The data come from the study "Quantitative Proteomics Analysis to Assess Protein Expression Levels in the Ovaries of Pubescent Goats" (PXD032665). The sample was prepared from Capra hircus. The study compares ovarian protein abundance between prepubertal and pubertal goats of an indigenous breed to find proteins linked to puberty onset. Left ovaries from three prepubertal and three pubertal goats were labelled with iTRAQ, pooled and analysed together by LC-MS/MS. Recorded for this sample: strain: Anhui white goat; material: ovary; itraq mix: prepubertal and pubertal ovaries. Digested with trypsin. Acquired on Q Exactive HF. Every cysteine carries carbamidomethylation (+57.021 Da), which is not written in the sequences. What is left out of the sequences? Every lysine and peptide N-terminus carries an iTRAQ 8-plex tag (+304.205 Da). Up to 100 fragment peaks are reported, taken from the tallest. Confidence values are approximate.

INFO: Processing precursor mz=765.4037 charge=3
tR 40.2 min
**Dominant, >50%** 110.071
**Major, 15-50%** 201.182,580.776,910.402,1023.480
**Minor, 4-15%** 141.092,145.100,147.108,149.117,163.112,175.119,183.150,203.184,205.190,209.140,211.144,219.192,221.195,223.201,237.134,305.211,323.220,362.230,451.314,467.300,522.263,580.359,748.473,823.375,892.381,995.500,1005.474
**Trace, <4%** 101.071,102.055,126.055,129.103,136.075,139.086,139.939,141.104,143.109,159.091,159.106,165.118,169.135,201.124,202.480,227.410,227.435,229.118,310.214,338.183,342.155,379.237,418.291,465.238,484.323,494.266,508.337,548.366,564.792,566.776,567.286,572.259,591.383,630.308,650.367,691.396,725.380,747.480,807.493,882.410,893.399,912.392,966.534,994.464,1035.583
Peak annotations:
- 451.314: y1+ +K
- 580.359: y2+ +E
- 807.493: y4+ +VQ
- 1035.583: y6+ +VE
- 362.230: b1+ +G
- 522.263: b2+ +C
- 823.375: b4+ +WD
- 910.402: b5+ +S
- 1023.480: b6+ +I
- 580.776: b7++ +H
- 630.308: b8++ +V
- 691.396: y3-NH3+
- 892.381: b5-H2O+
- 1005.474: b6-H2O+
- 494.266: a2+
- 882.410: a5+
- 201.124: internal SI
- 209.140: internal HV-CO
- 229.118: internal VE
- 237.134: internal HV
- 338.183: internal SIH
- 101.071: Imm-Q
- 102.055: Imm-E
- 110.071: Imm-H
- 159.091: Imm-W
- 305.211: intact tag
Proposed sequence: GCWDSIHVVEVQEK
Certainty: 99%
Lower-ranked matches: none found
Mods: only the fixed ones; Molecular formula: C87[13C]14H160N26[15N]2O30S; Monoisotopic mass: 2293.1986 Da; Error: -4.1 ppm; Cleavages seen: 10 of 13; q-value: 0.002; Measured neutral mass: 2293.189 Da; Residues the ladder does not order: W3-D4, V9-E10, V11-Q12